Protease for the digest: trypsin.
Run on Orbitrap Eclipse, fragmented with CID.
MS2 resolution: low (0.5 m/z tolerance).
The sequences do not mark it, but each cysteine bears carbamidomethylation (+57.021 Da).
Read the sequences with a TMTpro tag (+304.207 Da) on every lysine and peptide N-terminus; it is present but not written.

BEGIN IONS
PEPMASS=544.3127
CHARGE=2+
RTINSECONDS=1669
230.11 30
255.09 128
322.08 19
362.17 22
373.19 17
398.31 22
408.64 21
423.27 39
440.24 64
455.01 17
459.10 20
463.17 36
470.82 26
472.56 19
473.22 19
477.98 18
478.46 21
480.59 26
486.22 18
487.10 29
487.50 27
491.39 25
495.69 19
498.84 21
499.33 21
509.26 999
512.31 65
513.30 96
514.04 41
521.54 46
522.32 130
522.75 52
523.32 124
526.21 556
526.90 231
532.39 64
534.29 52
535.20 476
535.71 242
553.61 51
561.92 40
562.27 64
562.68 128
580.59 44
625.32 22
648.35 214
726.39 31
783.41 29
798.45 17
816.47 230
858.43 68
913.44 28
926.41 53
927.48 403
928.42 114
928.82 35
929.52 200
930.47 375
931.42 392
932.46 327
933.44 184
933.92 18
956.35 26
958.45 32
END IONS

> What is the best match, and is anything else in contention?
GTGQPAPR - high

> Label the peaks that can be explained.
[(255.09, "y2-NH3+"), (362.17, "b1+"), (423.27, "y4-NH3+"), (440.24, "y4+"), (463.17, "b2+"), (535.20, "precursor-H2O++"), (625.32, "y6+"), (648.35, "b4+"), (726.39, "y7+"), (798.45, "b6-H2O+"), (816.47, "b6+"), (913.44, "b7+")]